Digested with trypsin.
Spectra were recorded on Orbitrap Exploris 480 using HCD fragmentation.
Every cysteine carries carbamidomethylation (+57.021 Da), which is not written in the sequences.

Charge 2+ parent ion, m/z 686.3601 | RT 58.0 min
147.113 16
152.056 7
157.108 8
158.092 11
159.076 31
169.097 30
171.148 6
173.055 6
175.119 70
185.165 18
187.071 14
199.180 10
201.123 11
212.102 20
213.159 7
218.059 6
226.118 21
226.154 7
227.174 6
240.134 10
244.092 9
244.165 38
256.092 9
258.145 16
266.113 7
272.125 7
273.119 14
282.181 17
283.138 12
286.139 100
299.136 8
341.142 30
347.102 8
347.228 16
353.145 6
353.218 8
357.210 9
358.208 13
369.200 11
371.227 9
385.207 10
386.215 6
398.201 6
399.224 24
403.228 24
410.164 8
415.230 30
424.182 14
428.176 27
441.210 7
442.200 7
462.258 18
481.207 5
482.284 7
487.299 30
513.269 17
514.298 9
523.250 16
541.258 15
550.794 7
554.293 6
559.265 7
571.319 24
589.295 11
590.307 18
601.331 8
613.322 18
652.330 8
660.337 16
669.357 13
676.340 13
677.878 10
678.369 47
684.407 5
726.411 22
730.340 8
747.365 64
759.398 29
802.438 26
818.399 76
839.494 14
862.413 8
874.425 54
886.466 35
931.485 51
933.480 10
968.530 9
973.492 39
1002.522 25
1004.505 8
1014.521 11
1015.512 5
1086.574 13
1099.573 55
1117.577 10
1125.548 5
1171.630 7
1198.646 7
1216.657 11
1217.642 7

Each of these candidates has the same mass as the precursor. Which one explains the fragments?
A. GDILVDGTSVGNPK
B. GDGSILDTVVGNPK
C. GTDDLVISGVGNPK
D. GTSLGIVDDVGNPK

Candidate A: GDILVDGTSVGNPK. Matched b and y ions by option: 14 for A, 7 for B, 9 for C and 7 for D.

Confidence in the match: confident, 99%
Peaks accounted for: y1 147.113, y2 244.165, y3 358.208, y4 415.230, y5 514.298, y6 601.331, y8 759.398, y9 874.425, y10 973.492, y11 1086.574, b2 173.055, b3 286.139, b4 399.224, b6 613.322, y2-H2O 226.154, y4-NH3 398.201, b7-H2O 652.330, a3 258.145, a4 371.227, VDG internal 272.125, LVDG internal 385.207